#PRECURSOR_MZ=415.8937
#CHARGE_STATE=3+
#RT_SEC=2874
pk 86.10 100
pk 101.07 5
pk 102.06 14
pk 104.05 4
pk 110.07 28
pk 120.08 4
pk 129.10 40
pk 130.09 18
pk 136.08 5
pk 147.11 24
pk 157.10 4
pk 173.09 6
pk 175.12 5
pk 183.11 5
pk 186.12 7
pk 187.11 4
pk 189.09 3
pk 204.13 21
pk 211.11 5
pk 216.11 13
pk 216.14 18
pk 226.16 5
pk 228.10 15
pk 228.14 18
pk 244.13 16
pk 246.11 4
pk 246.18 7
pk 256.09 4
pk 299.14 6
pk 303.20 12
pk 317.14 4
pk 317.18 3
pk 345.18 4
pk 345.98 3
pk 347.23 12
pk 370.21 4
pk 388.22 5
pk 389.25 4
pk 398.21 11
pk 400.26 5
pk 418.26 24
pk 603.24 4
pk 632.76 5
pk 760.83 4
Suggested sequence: LNVSGDELATVK
P(correct): 90%
Calculated monoisotopic mass: 1244.6612 Da | Intensity explained: 57% | Bonds covered: 5 of 11 | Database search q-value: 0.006 | Observed mass: 1244.659 Da | Order not shown by the fragments: L1-N2, V3-L8
Peak labels:
86.10 → imm. L/I
129.10 → y1-H2O
147.11 → y1
418.26 → y4
228.14 → b2
130.09 → y1-NH3
244.13 → VSG internal
102.06 → imm. E
347.23 → y3
246.18 → y2
173.09 → AT internal
400.26 → y4-H2O
211.11 → b2-NH3
187.11 → VS internal

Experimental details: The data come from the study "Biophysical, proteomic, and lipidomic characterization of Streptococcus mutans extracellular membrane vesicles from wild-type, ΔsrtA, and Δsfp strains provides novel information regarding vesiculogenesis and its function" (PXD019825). The sample material stems from Streptococcus mutans serotype C. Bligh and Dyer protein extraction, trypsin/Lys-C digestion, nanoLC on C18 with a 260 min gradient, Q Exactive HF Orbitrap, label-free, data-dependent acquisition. The sample: material: cytoplasmic membrane; medium: Terleckyj defined medium; genotype: srtA deletion. The peptides result from digestion with trypsin. Measured on Q Exactive HF.